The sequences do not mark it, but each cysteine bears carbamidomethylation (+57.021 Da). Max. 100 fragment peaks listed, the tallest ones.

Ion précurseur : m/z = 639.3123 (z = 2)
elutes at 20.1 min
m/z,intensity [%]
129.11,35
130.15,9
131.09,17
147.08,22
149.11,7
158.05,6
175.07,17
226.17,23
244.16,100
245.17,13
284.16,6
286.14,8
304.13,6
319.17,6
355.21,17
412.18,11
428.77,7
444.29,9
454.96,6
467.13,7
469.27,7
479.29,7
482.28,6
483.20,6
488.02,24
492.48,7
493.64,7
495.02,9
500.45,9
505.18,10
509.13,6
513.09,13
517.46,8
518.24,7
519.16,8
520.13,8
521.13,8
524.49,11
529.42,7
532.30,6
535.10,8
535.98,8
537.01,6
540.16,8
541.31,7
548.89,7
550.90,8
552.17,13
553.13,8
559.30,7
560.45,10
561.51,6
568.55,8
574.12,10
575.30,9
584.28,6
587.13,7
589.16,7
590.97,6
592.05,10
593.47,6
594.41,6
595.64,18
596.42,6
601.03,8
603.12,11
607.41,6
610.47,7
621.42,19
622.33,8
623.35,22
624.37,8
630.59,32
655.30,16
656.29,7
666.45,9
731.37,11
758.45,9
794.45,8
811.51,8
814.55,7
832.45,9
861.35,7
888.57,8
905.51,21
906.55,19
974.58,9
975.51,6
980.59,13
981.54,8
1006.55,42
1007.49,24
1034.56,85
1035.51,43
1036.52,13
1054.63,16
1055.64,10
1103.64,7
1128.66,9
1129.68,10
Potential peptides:
1. SSEYRPGQEPK	confident, 99%
Chemical formula: C54H84N16O20
Explained intensity: 43%
Bonds covered: 6 of 10
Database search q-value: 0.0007
Source protein: Dynein heavy chain, putative (Tb03.27F10.490, Q57WX6)
Location: 4509-4519
Observed mass: 1276.610 Da
Order not fixed by the main ion series: P6-Q8, P10-K11
Fragment assignments: y1-H2O (129.11); y1 or a2 (147.08); b2 (175.07); y2-H2O (226.17); y2 (244.16); b3-H2O (286.14); b3 (304.13); y3-H2O (355.21); b4 (467.13); y4-H2O (483.20); y8++ (488.02); b5 (623.35); b5 M+1 (624.37); parent-H2O++ (630.59); y6 (655.30); y6 M+1 (656.29); y7-NH3 (794.45); y7 (811.51); b8 (905.51); y8 (974.58); y8 M+1 (975.51); b9 (1034.56); b9 M+1 (1035.51); y9 (1103.64)

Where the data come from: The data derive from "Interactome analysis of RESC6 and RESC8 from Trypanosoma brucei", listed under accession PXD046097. The sample originates from Trypanosoma brucei. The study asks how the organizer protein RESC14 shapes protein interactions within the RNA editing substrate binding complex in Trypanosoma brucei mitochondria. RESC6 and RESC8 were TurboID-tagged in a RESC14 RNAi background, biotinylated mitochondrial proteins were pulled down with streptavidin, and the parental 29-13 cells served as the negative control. Experimental condition: strain: procyclic form 29-13; material: mitochondrial extract; extract: streptavidin pulldown of biotinylated proteins; genotype: RESC6-TurboID, RESC14 RNAi. Protein digestion was performed with trypsin. The fragmentation method was HCD, and the measurements were made on Orbitrap Fusion Lumos. Fragment tolerance: 0.5 m/z.